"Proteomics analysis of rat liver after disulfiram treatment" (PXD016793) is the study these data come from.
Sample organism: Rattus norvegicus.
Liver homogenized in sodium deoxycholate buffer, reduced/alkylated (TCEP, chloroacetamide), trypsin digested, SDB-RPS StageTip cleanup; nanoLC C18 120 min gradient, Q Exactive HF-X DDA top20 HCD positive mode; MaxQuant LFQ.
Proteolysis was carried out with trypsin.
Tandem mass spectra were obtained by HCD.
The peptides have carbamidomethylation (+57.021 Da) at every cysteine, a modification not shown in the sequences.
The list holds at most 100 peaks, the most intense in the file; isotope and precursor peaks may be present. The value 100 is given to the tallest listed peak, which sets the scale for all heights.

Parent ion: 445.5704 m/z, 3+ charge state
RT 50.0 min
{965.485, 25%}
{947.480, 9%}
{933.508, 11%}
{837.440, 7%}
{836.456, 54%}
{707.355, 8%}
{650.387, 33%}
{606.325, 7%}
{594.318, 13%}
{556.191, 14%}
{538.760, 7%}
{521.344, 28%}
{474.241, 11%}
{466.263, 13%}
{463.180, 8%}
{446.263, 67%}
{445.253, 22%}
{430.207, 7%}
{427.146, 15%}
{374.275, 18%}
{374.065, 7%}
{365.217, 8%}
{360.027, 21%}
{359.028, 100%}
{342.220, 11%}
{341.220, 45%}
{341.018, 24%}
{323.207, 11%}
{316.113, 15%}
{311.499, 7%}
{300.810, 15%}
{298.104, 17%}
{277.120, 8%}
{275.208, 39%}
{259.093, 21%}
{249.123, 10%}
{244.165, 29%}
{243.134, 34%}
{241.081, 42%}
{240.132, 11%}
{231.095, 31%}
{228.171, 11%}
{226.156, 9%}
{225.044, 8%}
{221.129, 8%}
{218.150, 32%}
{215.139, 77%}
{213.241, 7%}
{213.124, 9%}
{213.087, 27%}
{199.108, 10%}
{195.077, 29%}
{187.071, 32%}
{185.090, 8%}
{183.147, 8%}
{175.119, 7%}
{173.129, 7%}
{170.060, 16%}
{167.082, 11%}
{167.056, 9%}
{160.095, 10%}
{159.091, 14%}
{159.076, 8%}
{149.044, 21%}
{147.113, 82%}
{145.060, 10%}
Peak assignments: 147.113 y1; 836.456 y7; 218.150 y2; 466.263 y4; 594.318 y5; 933.508 y8; 145.060 b2; 365.217 y3
Leading candidate: GSEKPLEQTFAK (confidence 99%)
Calculated mass: 1333.6878 Da
Explained intensity: 17%
Protein: Phosphatidylinositol-3-phosphatase SAC1 (Sacm1l, Q9ES21)
Location: 312-323
Organism: Rattus norvegicus
Measured neutral mass: 1333.689 Da